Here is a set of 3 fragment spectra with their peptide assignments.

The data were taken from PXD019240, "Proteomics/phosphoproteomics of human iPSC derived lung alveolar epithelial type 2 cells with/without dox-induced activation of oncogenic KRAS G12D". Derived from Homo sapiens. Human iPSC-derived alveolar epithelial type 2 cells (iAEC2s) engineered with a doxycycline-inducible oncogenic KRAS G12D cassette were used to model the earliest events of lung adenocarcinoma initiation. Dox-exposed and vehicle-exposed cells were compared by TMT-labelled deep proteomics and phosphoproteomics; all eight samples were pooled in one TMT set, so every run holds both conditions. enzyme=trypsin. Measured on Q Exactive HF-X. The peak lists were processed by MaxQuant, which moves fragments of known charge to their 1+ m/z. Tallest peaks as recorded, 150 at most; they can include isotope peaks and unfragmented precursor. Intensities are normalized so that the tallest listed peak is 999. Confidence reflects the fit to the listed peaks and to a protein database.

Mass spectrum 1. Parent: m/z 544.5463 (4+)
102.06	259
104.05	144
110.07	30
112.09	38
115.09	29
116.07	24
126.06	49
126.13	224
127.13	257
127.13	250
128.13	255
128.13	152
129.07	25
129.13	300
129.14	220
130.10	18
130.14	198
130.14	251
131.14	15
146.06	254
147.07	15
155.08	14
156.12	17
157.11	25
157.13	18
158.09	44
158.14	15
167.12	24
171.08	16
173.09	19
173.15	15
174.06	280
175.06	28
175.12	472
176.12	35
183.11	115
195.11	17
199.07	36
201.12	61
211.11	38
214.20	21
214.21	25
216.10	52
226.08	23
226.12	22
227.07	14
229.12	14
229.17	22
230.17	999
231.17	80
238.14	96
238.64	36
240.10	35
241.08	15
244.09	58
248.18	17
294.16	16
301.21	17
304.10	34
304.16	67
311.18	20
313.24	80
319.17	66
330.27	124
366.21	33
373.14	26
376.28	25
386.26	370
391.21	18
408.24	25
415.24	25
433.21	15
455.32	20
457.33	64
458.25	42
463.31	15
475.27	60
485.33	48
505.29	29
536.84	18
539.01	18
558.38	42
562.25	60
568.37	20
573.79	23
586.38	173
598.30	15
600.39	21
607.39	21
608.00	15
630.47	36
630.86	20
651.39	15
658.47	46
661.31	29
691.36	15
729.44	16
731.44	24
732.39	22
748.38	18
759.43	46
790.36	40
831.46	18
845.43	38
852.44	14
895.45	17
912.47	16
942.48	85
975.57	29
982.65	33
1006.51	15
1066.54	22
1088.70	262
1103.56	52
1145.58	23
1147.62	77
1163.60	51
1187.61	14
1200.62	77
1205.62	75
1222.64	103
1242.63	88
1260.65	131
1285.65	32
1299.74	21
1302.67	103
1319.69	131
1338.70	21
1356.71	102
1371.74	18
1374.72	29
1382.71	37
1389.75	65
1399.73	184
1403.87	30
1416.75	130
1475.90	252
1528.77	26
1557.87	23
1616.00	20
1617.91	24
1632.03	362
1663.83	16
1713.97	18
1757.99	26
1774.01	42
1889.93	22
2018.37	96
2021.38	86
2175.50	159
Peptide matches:
1) (ac)-MEVK(tmt)PPPGRPQPDSGRR: probable
Calculated monoisotopic mass: 2174.1581 Da; Precursor mass error: -0.9 ppm; Intensity explained: 55%; Source protein: Heterogeneous nuclear ribonucleoprotein A3 (HNRNPA3, P51991); Species: Homo sapiens; Stretches of unproven order: E2-V3, P7-R9, P10-D13, S14-R16
Matched peaks: 102.06: immonium E, 104.05: immonium M, 112.09: immonium R-NH3, 126.13: tag reporter, 127.13: tag reporter, 127.13: tag reporter, 128.13: tag reporter, 128.13: tag reporter, 129.13: tag reporter, 129.14: tag reporter, 130.14: tag reporter, 130.14: tag reporter, 131.14: tag reporter, 146.06: a1, 147.07: a1 M+1, 157.11: y1-H2O, 158.09: y1-NH3, 174.06: b1, 175.06: b1 M+1, 175.12: y1, 176.12: y1 M+1, 230.17: intact tag, 231.17: intact tag M+1, 238.14: y4++, 238.64: y4++ M+1, 311.18: int PGR, 408.24: int PPGR, 458.25: y4-NH3, 475.27: y4, 505.29: int PPPGR, 568.37: int EVK(tmt)-H2O, 586.38: int EVK(tmt), 731.44: a4, 759.43: b4, 895.45: y8-NH3, 912.47: y8, 1205.62: y11-NH3, 1222.64: y11, 1302.67: y12-NH3, 1319.69: y12, 1399.73: y13-NH3, 1416.75: y13, 1774.01: y14

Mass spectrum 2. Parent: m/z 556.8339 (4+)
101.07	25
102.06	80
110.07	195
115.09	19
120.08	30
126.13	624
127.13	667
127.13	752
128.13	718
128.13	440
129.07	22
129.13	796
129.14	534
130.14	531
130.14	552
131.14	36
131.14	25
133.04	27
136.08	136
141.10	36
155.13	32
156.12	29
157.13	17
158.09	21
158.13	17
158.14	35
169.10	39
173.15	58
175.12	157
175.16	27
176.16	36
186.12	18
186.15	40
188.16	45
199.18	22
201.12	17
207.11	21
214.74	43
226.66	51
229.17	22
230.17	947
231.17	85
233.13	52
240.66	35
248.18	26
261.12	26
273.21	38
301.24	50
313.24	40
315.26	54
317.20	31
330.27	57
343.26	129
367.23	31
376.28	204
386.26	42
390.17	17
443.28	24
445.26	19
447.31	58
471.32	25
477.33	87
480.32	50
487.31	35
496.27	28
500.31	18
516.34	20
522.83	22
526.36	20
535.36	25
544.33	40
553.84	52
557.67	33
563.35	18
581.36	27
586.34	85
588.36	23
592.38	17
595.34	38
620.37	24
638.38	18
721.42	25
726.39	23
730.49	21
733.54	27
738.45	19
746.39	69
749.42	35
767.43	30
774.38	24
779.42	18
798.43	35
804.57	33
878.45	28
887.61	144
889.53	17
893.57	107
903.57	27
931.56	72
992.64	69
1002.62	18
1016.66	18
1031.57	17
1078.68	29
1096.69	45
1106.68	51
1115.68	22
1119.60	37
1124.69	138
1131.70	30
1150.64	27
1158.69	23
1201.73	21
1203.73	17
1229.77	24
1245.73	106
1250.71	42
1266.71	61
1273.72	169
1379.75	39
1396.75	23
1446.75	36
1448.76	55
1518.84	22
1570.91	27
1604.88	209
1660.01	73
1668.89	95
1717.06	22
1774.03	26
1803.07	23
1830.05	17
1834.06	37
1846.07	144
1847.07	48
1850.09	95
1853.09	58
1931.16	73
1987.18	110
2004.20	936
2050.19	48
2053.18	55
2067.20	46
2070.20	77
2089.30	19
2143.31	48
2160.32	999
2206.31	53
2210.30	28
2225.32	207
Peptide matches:
1) (tmt)-SQK(tmt)EINDM(ox)K(tmt)AK(tmt): probable
Calculated monoisotopic mass: 2223.3068 Da; Precursor mass error: -0.2 ppm; Intensity explained: 51%; Source protein: Cytoskeleton-associated protein 4 (CKAP4, Q07065); Species: Homo sapiens; Stretches of unproven order: K3-E4
Matched peaks: 101.07: immonium Q, 102.06: immonium E, 126.13: tag reporter, 127.13: tag reporter, 127.13: tag reporter, 128.13: tag reporter, 128.13: tag reporter, 129.13: tag reporter, 129.14: tag reporter, 130.14: tag reporter, 130.14: tag reporter, 131.14: tag reporter, 131.14: tag reporter, 230.17: intact tag, 231.17: intact tag M+1, 317.20: b1, 376.28: y1, 445.26: b2, 447.31: y2, 522.83: b5++, 638.38: y7-H2O++, 804.57: y3, 887.61: y4-CH4SO, 903.57: a4, 931.56: b4, 1158.69: b6, 1229.77: y7-CH4SO, 1245.73: a7, 1273.72: b7

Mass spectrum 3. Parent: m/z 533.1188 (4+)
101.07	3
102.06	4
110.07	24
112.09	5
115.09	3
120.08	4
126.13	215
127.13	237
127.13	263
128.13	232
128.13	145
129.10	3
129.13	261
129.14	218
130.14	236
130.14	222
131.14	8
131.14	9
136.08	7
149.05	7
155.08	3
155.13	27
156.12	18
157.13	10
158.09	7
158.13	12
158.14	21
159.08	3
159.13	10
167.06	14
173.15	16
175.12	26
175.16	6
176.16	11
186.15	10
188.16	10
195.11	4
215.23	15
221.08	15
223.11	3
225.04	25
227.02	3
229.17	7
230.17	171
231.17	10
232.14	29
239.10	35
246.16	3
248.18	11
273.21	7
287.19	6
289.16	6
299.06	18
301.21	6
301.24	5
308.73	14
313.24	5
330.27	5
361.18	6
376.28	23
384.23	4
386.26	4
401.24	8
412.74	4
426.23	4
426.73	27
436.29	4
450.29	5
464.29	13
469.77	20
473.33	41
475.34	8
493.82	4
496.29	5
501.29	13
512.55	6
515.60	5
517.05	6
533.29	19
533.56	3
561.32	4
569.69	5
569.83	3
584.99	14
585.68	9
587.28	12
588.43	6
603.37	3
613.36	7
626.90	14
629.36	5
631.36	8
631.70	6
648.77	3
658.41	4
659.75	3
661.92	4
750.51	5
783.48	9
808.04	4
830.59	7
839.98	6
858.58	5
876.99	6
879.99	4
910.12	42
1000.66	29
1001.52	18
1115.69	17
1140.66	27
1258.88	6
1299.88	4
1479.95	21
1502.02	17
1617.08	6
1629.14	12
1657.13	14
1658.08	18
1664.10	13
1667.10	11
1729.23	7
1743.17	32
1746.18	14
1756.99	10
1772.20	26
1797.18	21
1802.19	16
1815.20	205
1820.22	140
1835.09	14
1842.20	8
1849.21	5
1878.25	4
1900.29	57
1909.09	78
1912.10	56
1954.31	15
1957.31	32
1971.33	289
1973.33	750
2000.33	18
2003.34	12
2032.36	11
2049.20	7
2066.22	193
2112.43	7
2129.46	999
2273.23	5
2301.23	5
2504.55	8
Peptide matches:
1) (tmt)-GNLK(tmt)AK(tmt)K(tmt)PK(tmt): probable
Calculated monoisotopic mass: 2128.4434 Da; Precursor mass error: +1.3 ppm; Intensity explained: 52%; Source protein: Large ribosomal subunit protein eL6 (RPL6, Q02878); Species: Homo sapiens; Stretches of unproven order: L3-K4, A5-K6
Matched peaks: 126.13: tag reporter, 127.13: tag reporter, 127.13: tag reporter, 128.13: tag reporter, 128.13: tag reporter, 129.13: tag reporter, 129.14: tag reporter, 130.14: tag reporter, 130.14: tag reporter, 131.14: tag reporter, 131.14: tag reporter, 230.17: intact tag, 231.17: intact tag M+1, 287.19: b1, 376.28: y1, 401.24: b2, 436.29: b4++, 473.33: y2, 830.59: y3, 1258.88: y5, 1299.88: b6, 1629.14: a7, 1657.13: b7, 1729.23: y7, 2129.46: prec